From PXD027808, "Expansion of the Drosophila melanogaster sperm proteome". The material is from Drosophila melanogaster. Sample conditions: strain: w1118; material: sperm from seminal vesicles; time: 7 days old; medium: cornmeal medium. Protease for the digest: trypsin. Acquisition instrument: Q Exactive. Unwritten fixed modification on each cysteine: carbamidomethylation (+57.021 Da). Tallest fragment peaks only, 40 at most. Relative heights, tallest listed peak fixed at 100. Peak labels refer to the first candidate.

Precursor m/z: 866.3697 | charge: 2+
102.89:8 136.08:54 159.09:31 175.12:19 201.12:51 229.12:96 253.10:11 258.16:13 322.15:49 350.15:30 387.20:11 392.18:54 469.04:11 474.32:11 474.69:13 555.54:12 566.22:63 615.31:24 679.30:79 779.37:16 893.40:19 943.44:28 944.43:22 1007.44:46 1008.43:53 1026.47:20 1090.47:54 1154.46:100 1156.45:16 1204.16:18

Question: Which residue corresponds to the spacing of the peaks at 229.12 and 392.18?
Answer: The difference is 163.06, which corresponds to tyrosine (Y), residue mass 163.06.

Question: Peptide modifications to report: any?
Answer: Yes, the peptide bears oxidation on M5 and oxidation on M12.

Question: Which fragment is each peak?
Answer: 175.12 (y1) | 322.15 (y2) | 566.22 (y4) | 679.30 (y5) | 893.40 (y7) | 1007.44 (y8) | 229.12 (b2) | 392.18 (b3) | 258.16 (y2-CH4SO) | 387.20 (y3-CH4SO) | 615.31 (y5-CH4SO) | 201.12 (a2) | 350.15 (internal YW) | 136.08 (imm. Y) | 159.09 (imm. W)

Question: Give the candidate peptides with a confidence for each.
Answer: VEYWM(+15.99)NDVLDEM(+15.99)R 99%

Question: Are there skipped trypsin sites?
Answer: There are none.

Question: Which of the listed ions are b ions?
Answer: b2 and b3.

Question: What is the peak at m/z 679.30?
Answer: You are looking at y5 at m/z 679.30, which corresponds to the last 5 residues (LDEMR), charge 1+.

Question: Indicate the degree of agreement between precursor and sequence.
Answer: Theoretical m/z = 866.3713, thus error = -1.8 ppm.